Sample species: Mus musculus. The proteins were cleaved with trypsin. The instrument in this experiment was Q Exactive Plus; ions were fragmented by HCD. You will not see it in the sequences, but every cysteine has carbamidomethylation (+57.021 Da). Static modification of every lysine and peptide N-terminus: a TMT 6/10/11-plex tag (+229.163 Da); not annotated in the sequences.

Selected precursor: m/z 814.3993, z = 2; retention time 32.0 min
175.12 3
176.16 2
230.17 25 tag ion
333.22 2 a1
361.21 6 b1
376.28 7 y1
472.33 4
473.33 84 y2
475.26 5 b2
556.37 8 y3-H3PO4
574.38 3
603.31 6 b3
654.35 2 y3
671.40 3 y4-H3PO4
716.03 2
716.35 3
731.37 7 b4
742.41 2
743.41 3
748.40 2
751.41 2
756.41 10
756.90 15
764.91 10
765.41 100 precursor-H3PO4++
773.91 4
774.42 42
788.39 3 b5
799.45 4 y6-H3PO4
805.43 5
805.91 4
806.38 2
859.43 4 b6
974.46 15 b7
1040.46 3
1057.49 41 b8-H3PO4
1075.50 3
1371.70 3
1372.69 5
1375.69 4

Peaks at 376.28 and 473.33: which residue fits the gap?
The spacing of 97.05 matches proline (P), whose residue mass is 97.05.

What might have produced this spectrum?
{"MNQQGADT(+79.97)PK": "confident"}

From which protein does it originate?
SEC14-like protein 2 (Sec14l2, Q99J08), residues 394 to 403.

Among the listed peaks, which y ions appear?
y1, y2 and y3.